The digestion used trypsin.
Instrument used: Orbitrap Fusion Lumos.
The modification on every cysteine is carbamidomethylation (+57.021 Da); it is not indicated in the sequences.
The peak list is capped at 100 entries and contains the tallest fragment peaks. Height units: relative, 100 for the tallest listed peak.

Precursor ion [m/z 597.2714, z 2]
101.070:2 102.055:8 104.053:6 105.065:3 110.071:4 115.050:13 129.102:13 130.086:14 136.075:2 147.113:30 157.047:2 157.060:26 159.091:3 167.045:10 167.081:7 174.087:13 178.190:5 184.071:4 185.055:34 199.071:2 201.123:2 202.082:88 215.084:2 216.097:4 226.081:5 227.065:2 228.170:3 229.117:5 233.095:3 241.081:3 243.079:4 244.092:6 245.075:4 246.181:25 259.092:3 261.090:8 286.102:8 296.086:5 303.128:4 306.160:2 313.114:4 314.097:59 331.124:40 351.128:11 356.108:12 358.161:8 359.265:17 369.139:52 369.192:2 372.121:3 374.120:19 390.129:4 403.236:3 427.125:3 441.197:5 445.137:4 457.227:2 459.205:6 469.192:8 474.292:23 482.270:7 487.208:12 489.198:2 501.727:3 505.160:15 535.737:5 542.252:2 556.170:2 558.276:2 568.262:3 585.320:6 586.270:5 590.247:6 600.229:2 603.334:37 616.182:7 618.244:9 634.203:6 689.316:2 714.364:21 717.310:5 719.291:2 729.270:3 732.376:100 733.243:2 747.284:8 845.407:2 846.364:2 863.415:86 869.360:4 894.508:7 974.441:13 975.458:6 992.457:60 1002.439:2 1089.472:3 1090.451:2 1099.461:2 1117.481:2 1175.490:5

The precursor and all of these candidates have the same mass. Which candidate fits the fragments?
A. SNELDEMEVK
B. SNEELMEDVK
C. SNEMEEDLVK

C (SNEMEEDLVK). Looking at matched b and y ions, we get 6 for A, 6 for B and 10 for C.

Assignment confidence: high, 99%
Identified fragments: [(147.113, "y1"), (246.181, "y2"), (359.265, "y3"), (474.292, "y4"), (603.334, "y5"), (732.376, "y6"), (863.415, "y7"), (992.457, "y8"), (202.082, "b2"), (331.124, "b3"), (129.102, "y1-H2O"), (130.086, "y1-NH3"), (228.170, "y2-H2O"), (585.320, "y5-H2O"), (714.364, "y6-H2O"), (845.407, "y7-H2O"), (974.441, "y8-H2O"), (1089.472, "y9-NH3"), (184.071, "b2-H2O"), (185.055, "b2-NH3"), (313.114, "b3-H2O"), (314.097, "b3-NH3"), (445.137, "b4-NH3"), (174.087, "a2"), (303.128, "a3"), (201.123, "int(DL-CO)"), (216.097, "int(NE-CO)"), (226.081, "int(NE-H2O)"), (227.065, "int(ED-H2O)"), (229.117, "int(DL)"), (233.095, "int(EM-CO)"), (241.081, "int(EE-H2O)"), (243.079, "int(EM-H2O)"), (244.092, "int(NE)"), (245.075, "int(ED)"), (259.092, "int(EE)"), (261.090, "int(EM)"), (356.108, "int(EED-H2O)"), (358.161, "int(EDL)"), (372.121, "int(EME-H2O)"), (374.120, "int(EED)"), (390.129, "int(EME)"), (457.227, "int(EDLV)"), (505.160, "int(MEED)"), (102.055, "immonium E"), (104.053, "immonium M")]